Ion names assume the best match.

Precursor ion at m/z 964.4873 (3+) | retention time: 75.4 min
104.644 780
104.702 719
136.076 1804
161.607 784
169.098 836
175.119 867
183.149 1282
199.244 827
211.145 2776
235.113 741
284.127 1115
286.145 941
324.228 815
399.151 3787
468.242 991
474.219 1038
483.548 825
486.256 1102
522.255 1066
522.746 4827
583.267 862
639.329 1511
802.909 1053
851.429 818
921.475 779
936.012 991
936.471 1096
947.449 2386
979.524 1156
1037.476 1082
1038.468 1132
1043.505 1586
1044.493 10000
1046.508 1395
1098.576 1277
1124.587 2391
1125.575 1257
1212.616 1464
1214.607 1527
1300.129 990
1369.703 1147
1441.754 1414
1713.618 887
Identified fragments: -
Putative peptide: no reliable match

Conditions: Taxon: Saccharomyces cerevisiae. The sample: material: mitochondria; genotype: fmp40 deletion; method: Orbitrap Exploris 480, DDA positive mode. The digestion used trypsin. Fragmentation = HCD.